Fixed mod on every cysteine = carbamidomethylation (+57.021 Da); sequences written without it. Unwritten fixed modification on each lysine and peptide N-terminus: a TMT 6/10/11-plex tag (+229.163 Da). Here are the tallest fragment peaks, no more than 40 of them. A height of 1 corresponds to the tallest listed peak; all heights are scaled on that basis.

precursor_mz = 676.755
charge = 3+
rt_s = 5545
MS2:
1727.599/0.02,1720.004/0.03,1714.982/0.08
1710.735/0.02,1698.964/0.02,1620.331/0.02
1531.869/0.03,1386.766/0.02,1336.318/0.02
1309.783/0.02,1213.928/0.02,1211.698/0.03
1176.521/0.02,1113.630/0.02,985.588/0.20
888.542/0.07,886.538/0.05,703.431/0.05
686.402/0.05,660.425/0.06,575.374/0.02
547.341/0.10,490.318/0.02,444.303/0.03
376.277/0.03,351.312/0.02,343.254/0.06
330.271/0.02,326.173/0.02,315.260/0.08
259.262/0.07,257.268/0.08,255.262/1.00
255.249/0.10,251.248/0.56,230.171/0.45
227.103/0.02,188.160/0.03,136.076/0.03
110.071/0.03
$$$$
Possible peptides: {"ITNQKPEVLGNK": "99%"}
PTMs: only the fixed ones; Formula: C82[13C]12H161N20[15N]3O25; Matched intensity: 32%; Backbone bonds with an ion: 9 of 11; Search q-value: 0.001; Source protein: Tropomodulin (MGAL_10B039014, A0A8B6EPT1); Order not shown by the fragments: N3-Q4, E7-V8
Fragment matches: 230.171 intact tag | 315.260 a1 | 343.254 b1 | 376.277 y1 | 444.303 b2 | 490.318 y2 | 547.341 y3 | 660.425 y4 | 686.402 b4 | 888.542 y6 | 985.588 y7

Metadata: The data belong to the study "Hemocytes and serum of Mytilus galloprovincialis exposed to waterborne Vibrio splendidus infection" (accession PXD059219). Origin (species): Mytilus galloprovincialis. Sample details: run type: fraction series; material: hemocytes; tmt mix: 5 control and 5 Vibrio splendidus infected pools; fraction: high pH fraction 7. Peptides were generated by digestion with trypsin. Spectra from LTQ Orbitrap Elite.